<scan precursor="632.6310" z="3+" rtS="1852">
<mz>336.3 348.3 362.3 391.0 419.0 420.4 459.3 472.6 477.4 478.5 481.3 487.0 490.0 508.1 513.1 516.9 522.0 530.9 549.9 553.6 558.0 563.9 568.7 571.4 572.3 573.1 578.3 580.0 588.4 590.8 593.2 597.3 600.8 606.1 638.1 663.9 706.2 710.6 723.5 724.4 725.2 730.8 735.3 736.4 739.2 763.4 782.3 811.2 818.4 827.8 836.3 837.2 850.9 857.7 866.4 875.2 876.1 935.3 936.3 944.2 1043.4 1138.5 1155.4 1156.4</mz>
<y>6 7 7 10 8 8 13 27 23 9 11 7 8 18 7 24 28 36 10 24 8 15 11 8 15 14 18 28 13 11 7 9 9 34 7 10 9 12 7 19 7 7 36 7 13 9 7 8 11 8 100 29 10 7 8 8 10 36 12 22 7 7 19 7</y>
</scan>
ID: QNKAEGLGM[Dioxidation]VTEEGSGEK 0.90
Mods: dioxidation on M9 | Molecular formula: C75H126N22O33S | Matched intensity: 57% | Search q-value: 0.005 | Source protein: Ryanodine receptor 2 (Ryr2, E9Q401) | Observed mass: 1894.871 Da | Residues the ladder does not order: Q1-N2, A4-E5, G6-L7, E17-K18
Matched peaks:
y5	477.4
y6	606.1
y7	735.3
y8	836.3
y9	935.3
y10²⁺	549.9
y11	1155.4
y11²⁺	578.3
y15²⁺	763.4
y16²⁺	827.8
b5	571.4
b9²⁺	481.3
b10²⁺	530.9
b13²⁺	710.6
b14²⁺	739.2
b15²⁺	782.3
b16²⁺	811.2
y11-NH3	1138.5
b7-H2O	723.5
b7-NH3	724.4
b10-NH3	1043.4
b11-H2O²⁺	572.3
b17-H2O²⁺	866.4
y9-H2O²⁺ or y5-H2O	459.3
y16-H2O²⁺ or y8-H2O	818.4
y5+i	478.5
b7-NH3+i	725.2
y7+i	736.4
y8+i	837.2
y9+i	936.3
y11+i	1156.4

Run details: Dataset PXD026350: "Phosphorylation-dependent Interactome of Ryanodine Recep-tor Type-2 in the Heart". The biological material was derived from Mus musculus. Sample details: material: heart ventricle lysate. The enzyme used for digestion was trypsin. MS instrument: LTQ Orbitrap Discovery | fragmentation: CID. MS2 resolution: low (0.5 m/z tolerance).